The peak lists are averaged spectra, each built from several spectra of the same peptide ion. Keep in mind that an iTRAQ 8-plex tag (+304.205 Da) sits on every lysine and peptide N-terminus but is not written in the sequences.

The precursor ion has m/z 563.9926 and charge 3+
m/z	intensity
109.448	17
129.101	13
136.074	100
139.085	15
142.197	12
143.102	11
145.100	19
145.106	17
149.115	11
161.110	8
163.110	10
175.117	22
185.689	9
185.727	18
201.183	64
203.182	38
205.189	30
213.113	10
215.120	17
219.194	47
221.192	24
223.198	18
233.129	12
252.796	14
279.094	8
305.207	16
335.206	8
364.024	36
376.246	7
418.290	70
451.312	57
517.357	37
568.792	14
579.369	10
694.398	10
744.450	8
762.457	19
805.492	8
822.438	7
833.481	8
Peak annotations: y(1)+ (451.312); y(3)+ (579.369); y(4)+ (694.398); b(1)+ (418.290); b(2)+ (517.357); b(5)+ (762.457); b(6)+ (833.481); b(5)-H2O+ (744.450); a(6)+ (805.492); immonium Y (136.074); whole tag (305.207)
Best hit: LVTSGAYDGAK, 0.99
Modifications: only the fixed ones | Formula: C61[13C]14H124N18[15N]2O23 | Calculated mass: 1688.9559 Da | Matched intensity: 39% | Bond coverage: 7 of 10 | Protein: Peptidyl-prolyl cis-trans isomerase CYP37, chloroplastic (CYP37, P82869) | Species: Arabidopsis thaliana

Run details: Source species: Arabidopsis thaliana. Fragmentation method: HCD.